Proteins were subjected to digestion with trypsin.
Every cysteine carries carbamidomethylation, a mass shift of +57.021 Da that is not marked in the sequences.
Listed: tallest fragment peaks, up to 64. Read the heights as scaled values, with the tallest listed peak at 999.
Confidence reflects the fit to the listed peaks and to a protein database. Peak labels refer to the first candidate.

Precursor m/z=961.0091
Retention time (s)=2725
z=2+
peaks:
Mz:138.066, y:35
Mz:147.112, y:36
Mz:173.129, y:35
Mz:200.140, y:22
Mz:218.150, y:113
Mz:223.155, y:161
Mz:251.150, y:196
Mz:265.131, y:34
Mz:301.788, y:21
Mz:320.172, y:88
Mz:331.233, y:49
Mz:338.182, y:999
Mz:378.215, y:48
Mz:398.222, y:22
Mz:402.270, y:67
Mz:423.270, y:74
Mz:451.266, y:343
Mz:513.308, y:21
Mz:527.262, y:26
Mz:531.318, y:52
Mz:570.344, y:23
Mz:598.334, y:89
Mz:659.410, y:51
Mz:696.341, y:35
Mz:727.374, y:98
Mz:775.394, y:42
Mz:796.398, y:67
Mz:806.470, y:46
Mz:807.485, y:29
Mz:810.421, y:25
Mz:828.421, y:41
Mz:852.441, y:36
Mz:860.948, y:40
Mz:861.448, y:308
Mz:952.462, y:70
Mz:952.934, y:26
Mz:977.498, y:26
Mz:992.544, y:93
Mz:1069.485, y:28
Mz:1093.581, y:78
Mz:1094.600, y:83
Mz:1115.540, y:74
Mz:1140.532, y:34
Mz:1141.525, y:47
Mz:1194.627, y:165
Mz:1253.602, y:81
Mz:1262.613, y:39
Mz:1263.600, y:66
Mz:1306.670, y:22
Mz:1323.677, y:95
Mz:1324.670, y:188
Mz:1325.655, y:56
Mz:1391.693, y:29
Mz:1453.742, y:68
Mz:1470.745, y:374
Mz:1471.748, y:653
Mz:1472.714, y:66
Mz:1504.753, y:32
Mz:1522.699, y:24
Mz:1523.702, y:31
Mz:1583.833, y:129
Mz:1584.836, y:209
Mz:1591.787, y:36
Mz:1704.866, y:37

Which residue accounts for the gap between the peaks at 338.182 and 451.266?
The interval measures 113.084 and matches leucine or isoleucine (L/I), residue mass 113.084.

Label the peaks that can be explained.
147.11 y1 | 218.15 y2 | 331.23 y3 | 402.27 y4 | 531.32 y5 | 659.41 y6 | 806.47 y7 | 992.54 y9 | 1093.58 y10 | 1194.63 y11 | 1323.68 y12 | 1470.75 y13 | 1583.83 y14 | 860.95 y15^2+ | 338.18 b3 | 451.27 b4 | 598.33 b5 | 727.37 b6 | 828.42 b7 | 1115.54 b10 | 1262.61 b11 | 852.44 b15^2+ | 200.14 y2-18 | 513.31 y5-18 | 1306.67 y12-17 | 1453.74 y13-17 | 320.17 b3-18 | 810.42 b7-18 | 173.13 a2 | 423.27 a4 | 223.16 internal-HI-28 | 251.15 internal-HI | 527.26 internal-HIFE | 1471.75 y13 isotope | 1584.84 y14 isotope

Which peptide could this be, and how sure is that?
TVHIFETTGEFKEAIAK
Confidence in the match: 99%

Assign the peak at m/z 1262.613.
Identity of m/z 1262.613: b11 - the first 11 residues (TVHIFETTGEF), charge 1+.

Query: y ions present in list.
y1, y2, y3, y4, y5, y6, y7, y9, y10, y11, y12, y13, y14 and y15.

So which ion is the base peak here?
m/z 338.182 is b3: the first 3 residues (TVH), charge 1+.